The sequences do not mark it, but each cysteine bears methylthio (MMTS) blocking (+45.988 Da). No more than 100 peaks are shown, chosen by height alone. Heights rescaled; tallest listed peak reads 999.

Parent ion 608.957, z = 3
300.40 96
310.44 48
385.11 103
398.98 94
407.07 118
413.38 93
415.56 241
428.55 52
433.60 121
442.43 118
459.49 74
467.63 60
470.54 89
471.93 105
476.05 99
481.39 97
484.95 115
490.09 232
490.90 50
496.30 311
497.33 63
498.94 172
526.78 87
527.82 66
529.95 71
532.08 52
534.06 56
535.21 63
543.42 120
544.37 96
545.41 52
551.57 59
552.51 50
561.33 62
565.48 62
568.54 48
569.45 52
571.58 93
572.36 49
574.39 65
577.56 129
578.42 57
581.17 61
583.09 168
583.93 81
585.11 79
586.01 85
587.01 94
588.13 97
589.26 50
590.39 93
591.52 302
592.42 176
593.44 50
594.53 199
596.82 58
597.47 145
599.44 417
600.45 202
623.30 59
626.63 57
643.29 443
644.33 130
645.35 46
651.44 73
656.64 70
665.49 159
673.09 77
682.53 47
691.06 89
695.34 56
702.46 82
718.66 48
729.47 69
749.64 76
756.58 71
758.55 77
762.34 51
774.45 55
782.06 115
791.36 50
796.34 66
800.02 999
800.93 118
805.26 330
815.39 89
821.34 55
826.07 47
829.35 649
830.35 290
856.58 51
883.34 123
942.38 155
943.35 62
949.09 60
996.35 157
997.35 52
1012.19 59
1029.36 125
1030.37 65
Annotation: 829.35 y6; 643.29 y5; 496.30 y4; 591.52 b9^2; 830.35 y6+i; 498.94 b8^2; 665.49 b10^2; 996.35 b8; 942.38 y7; 644.33 y5+i; 1029.36 y8; 883.34 b7; 442.43 b7^2; 782.06 y12^2; 471.93 y7^2; 796.34 b6; 1030.37 y8+i; 497.33 y4+i; 943.35 y7+i; 596.82 y9^2; 997.35 b8+i
Possible sequences:
- FDKQNYSIWFGEYK | 0.99
Chemical formula: C88H117N19O24 | Theoretical neutral mass: 1823.8519 Da | Explained intensity: 31% | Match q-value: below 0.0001 | Species: Bemisia tabaci | Neutral mass: 1823.849 Da | Residues whose order the peaks leave open: F1-D2, K3-N5, G11-K14

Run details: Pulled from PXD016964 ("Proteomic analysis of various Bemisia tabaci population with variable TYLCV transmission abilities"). Sample from Bemisia tabaci. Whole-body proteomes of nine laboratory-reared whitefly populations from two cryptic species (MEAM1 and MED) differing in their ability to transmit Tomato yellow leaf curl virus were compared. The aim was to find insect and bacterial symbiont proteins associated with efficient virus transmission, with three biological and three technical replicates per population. Experimental condition: material: whole adult insects; medium: cotton seedlings. Proteins were proteolysed with trypsin. The spectra were recorded on LTQ Orbitrap Velos. Low-resolution MS/MS; allow 0.5 m/z on fragment masses.